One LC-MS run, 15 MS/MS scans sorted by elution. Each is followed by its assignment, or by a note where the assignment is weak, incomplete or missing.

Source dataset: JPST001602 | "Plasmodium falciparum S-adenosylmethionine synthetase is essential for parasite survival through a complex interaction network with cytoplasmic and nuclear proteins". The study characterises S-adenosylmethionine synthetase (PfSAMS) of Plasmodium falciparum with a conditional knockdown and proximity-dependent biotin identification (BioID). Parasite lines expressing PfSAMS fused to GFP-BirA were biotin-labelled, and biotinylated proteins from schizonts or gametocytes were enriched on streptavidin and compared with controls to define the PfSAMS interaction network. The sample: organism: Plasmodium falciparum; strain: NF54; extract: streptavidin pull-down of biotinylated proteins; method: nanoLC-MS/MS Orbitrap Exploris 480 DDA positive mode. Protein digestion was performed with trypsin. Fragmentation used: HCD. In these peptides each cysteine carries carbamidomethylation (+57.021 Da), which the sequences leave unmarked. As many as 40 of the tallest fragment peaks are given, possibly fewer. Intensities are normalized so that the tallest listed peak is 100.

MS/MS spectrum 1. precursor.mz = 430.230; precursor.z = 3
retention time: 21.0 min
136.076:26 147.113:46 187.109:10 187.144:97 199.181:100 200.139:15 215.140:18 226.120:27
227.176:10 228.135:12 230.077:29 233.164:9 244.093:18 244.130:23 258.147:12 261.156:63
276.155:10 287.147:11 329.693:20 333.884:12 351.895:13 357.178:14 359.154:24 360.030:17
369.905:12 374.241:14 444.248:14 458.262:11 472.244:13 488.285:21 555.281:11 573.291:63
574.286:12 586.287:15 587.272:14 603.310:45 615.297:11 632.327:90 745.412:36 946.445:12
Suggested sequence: TLKDDIDNINK (99%)
Backbone bonds with an ion: 9 of 10
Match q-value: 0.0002
Fragment annotation: y1 = 147.113; a2 = 187.144; internal-NI-CO = 200.139; b2 = 215.140; internal-NI = 228.135; internal-DN = 230.077; y2-NH3 = 244.130; y2 = 261.156; b5++ = 287.147; internal-KDD = 359.154; y3 = 374.241; b4 = 458.262; internal-LKDD = 472.244; y4 = 488.285; b5-H2O = 555.281; b5 = 573.291; y5-NH3 = 586.287; y5 = 603.310; y8 = 946.445

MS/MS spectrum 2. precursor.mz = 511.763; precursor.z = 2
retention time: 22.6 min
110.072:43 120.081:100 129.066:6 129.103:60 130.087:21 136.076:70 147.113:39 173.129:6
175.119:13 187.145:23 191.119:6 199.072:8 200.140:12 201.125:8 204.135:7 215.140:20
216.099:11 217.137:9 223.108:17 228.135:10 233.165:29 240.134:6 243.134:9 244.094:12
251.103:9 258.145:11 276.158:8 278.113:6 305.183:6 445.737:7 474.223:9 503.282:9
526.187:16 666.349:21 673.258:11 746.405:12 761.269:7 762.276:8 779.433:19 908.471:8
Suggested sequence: NELYNLEK (99%)
Backbone bonds with an ion: 6 of 7
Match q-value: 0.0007
Fragment annotation: y1-H2O = 129.103; y1-NH3 = 130.087; imm(Y) = 136.076; y1 = 147.113; a2 = 216.099; b2 = 244.094; y2-H2O = 258.145; y2 = 276.158; y7-H2O++ = 445.737; y4 = 503.282; y5 = 666.349; y6 = 779.433; y7 = 908.471

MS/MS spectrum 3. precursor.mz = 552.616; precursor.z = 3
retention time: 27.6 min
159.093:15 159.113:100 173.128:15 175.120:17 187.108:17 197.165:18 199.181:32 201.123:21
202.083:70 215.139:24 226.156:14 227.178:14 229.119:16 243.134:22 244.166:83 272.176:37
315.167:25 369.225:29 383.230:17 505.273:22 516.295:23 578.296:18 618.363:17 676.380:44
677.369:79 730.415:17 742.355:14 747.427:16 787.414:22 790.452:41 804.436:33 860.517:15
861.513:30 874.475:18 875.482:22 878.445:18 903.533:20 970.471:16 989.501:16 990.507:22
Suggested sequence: SVEEIKDIGNNYFK (60%)
Fragment annotation: a2 = 159.113; b2 = 187.108; y6 = 742.355; y8 = 970.471
Another precursor seems to contribute: IDGSTIFPPR (2+, m/z 551.80): y1 = 175.120; b2 = 229.119; y3 = 369.225; y4 = 516.295; y8 = 874.475; y9 = 989.501

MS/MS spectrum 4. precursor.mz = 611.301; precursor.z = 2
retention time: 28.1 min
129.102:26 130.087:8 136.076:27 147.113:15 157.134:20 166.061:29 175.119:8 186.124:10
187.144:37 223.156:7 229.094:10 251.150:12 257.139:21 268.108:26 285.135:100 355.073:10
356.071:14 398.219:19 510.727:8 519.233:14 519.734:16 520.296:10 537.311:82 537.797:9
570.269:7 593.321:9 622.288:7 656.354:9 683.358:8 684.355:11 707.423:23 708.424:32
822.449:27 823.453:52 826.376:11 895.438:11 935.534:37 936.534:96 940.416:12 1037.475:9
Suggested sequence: AIPNGFSSWDK (90%)
Backbone bonds with an ion: 5 of 10
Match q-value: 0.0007
Fragment annotation: y1-H2O = 129.102; y1-NH3 = 130.087; y1 = 147.113; a2 = 157.134; y9-NH3++ = 510.727; y9++ = 519.233; y9++ isotope = 519.734; y5 = 622.288; y7 = 826.376; y8 = 940.416; y9 = 1037.475
Another precursor seems to contribute: FHLDGIPPAPR (2+, m/z 610.33): y1 = 175.119; b2 = 285.135; b3 = 398.219; b5 = 570.269; b6 = 683.358; y7 = 707.423; y8 = 822.449; y9 = 935.534

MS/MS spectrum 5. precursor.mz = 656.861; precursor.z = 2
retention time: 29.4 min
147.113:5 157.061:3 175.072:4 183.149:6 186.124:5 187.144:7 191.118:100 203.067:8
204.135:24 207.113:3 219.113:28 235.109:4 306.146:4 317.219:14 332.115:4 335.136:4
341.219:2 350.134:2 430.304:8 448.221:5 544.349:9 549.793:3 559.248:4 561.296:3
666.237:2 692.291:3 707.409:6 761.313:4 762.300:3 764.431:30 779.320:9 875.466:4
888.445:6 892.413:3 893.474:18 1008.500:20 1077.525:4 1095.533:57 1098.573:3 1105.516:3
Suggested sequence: TIPLDAVDINNK (90%)
Backbone bonds with an ion: 3 of 11
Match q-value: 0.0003
Fragment annotation: y1 = 147.113; a2 = 187.144; y10++ = 549.793; y8 = 888.445; y10 = 1098.573
Another precursor seems to contribute: AFSDEGYNLLGK (2+, m/z 657.33): y2 = 204.135; b2 = 219.113; b3 = 306.146; y3 = 317.219; y4 = 430.304; y5 = 544.349; y6 = 707.409; y7 = 764.431; y8 = 893.474; y9 = 1008.500; y10 = 1095.533

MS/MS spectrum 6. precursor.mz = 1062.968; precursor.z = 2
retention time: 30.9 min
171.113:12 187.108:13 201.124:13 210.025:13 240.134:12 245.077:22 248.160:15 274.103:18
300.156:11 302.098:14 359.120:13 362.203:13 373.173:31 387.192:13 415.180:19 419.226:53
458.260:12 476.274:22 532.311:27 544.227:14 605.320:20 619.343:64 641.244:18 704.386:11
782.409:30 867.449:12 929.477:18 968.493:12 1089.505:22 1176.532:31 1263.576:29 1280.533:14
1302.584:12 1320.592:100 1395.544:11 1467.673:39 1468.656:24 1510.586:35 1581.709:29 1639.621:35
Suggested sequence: LGEDENFGSSCFYSLGNTK (99%)
Backbone bonds with an ion: 16 of 18
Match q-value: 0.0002
Fragment annotation: b2 = 171.113; internal-SL = 201.124; internal-ED = 245.077; y2 = 248.160; b3 = 300.156; internal-GED = 302.098; internal-DEN = 359.120; y3 = 362.203; a4 = 387.192; b4 = 415.180; y4 = 419.226; y5 = 532.311; b5 = 544.227; y6 = 619.343; b6-NH3 = 641.244; y7 = 782.409; y8 = 929.477; y9 = 1089.505; y10 = 1176.532; y11 = 1263.576; y12-H2O = 1302.584; y12 = 1320.592; y13 = 1467.673; y14 = 1581.709

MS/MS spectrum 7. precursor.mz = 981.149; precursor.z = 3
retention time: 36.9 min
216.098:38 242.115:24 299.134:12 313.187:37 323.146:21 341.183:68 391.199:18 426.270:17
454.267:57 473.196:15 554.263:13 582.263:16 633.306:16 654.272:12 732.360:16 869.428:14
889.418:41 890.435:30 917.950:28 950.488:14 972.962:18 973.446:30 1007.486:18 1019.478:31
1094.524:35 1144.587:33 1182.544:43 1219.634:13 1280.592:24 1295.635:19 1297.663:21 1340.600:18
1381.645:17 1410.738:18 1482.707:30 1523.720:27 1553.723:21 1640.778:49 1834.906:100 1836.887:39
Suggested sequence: TNTSSYPSGVIPTINNIYENTYHDIK (90%)
Backbone bonds with an ion: 9 of 25
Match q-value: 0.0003
Fragment annotation: b2 = 216.098; internal-PSG = 242.115; b3-H2O = 299.134; internal-PSGV = 341.183; internal-NIY = 391.199; internal-PSGVI = 454.267; b5-H2O = 473.196; b6 = 654.272; y14++ = 869.428; y7 = 890.435; y15++ = 917.950; y8 = 1019.478; y20++ = 1144.587; y9 = 1182.544; y10 = 1295.635; y12 = 1523.720; y15 = 1834.906

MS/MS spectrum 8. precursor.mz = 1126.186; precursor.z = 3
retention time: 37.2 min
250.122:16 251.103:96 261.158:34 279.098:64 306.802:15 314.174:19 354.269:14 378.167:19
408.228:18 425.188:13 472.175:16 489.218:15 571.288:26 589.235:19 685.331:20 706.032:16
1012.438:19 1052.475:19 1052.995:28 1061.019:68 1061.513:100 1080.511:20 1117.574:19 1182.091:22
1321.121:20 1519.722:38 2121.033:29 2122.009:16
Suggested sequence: DYVNNMNYLEPNNYINHNINELNYFNK (90%)
Backbone bonds with an ion: 9 of 26
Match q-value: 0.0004
Fragment annotation: a2 = 251.103; y2 = 261.158; b2 = 279.098; b3 = 378.167; y3 = 408.228; y4 = 571.288; b5-NH3 = 589.235; y5 = 685.331; y17++ = 1061.019; y17++ isotope = 1061.513; y19++ = 1182.091; y12 = 1519.722; y17 = 2121.033

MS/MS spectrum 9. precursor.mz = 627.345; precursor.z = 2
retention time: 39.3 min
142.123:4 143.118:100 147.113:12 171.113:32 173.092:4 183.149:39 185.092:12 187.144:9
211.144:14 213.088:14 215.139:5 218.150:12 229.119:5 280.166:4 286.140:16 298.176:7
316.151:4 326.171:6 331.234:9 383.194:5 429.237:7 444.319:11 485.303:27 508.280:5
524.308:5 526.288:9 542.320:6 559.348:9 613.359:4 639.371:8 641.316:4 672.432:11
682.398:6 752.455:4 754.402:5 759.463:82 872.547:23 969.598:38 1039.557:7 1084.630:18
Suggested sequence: LTDEIFQFIK (90%)
Backbone bonds with an ion: 3 of 9
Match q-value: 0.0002
Fragment annotation: y1 = 147.113; a2 = 187.144; b2 = 215.139; y5 = 682.398; y8 = 1039.557

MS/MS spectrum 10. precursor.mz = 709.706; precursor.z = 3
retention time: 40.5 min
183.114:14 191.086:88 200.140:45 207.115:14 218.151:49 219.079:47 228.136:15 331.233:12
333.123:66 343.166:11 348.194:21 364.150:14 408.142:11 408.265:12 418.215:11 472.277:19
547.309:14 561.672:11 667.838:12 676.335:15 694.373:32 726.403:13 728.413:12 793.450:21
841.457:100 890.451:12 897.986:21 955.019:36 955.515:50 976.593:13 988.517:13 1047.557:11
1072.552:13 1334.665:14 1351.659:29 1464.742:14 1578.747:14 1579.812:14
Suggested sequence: SMNLPERPFVYVFTDIAK (99%)
Backbone bonds with an ion: 9 of 17
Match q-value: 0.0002
Fragment annotation: a2 = 191.086; y2-H2O = 200.140; y2 = 218.151; b2 = 219.079; internal-NL = 228.136; y3 = 331.233; b3 = 333.123; internal-VFT = 348.194; internal-FTD = 364.150; y5 = 547.309; b11++ = 667.838; y6 = 694.373; y12++ = 728.413; y7 = 793.450; y14++ = 841.457; y15++ = 897.986; y16++ = 955.019; y16++ isotope = 955.515; b11 = 1334.665

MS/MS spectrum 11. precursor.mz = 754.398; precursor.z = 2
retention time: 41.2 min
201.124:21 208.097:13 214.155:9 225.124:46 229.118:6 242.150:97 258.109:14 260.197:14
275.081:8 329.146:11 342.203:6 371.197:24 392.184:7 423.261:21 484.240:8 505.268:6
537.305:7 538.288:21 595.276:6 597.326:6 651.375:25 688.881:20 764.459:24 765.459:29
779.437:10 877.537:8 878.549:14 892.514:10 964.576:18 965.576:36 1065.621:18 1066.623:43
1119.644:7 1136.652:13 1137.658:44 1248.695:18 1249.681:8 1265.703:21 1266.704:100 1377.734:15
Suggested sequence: DICNLLEIYNLK (90%)
Backbone bonds with an ion: 6 of 11
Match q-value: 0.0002
Fragment annotation: a2 = 201.124; b2 = 229.118; y2 = 260.197; y4 = 537.305; y6 = 779.437; y7 = 892.514; y9 = 1119.644
Another precursor seems to contribute: LQEATSILLDYLK (2+, m/z 753.93): b2 = 242.150; y3 = 423.261; y4 = 538.288; y5 = 651.375; y6 = 764.459; y7 = 877.537; y8 = 964.576; y9 = 1065.621; y10 = 1136.652; y11 = 1265.703

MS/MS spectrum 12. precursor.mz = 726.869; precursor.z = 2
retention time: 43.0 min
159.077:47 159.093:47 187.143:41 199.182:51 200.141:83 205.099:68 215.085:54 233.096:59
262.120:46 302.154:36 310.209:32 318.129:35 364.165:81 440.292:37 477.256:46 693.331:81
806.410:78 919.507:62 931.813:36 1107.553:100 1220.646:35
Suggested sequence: MTIGMLIESICGK (99%)
Backbone bonds with an ion: 7 of 12
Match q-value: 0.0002
Fragment annotation: a2 = 205.099; b2-H2O = 215.085; b2 = 233.096; internal-IGM = 302.154; y3 = 364.165; y4 = 477.256; y6 = 693.331; y7 = 806.410; y8 = 919.507; y10 = 1107.553; y11 = 1220.646

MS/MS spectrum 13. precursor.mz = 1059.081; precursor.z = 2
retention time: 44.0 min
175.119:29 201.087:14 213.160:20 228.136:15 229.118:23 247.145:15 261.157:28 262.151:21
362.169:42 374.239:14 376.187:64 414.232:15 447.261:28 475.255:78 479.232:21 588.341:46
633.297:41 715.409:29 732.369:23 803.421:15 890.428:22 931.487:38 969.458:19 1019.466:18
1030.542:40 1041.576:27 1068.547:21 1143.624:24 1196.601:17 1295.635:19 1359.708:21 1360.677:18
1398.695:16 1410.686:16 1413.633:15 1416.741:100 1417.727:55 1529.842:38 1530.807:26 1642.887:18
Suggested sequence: IDFVLIGSEIVTDNGGIINK (99%)
Backbone bonds with an ion: 12 of 19
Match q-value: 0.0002
Fragment annotation: internal-VL = 213.160; internal-IN = 228.136; b2 = 229.118; internal-FV = 247.145; y2 = 261.157; internal-DFV = 362.169; y3 = 374.239; b3 = 376.187; a4 = 447.261; b4 = 475.255; b5 = 588.341; y7 = 715.409; y9 = 931.487; y10 = 1030.542; y11 = 1143.624; y13 = 1359.708; y14 = 1416.741; y15 = 1529.842; y16 = 1642.887
Another precursor seems to contribute: IKEEDGNIEEAANILQDVQVETFISMNK (3+, m/z 1059.86): y4 = 479.232; y9 = 1068.547; y10 = 1196.601; y12 = 1410.686

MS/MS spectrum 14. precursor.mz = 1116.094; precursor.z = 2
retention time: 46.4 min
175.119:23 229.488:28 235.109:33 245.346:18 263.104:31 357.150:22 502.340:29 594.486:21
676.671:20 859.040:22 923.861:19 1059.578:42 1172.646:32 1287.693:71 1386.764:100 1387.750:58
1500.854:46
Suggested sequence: DFLNNQIVDLSNQIDLLTR (90%)
Backbone bonds with an ion: 6 of 18
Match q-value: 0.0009
Fragment annotation: y1 = 175.119; a2 = 235.109; b2 = 263.104; internal-NNQ = 357.150; y4 = 502.340; y9 = 1059.578; y11 = 1287.693; y12 = 1386.764

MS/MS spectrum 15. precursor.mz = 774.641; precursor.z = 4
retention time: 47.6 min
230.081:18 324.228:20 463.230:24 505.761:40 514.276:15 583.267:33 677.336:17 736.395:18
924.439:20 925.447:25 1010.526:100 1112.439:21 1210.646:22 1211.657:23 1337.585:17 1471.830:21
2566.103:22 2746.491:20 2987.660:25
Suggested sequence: DPQEIINNMVDNIEFLSIPHVYTTHR (60%)
Fragment annotation: y8++ = 505.761; y4 = 514.276; b5 = 583.267; y5 = 677.336; b8 = 924.439; y8 = 1010.526; y10 = 1210.646; y10 isotope = 1211.657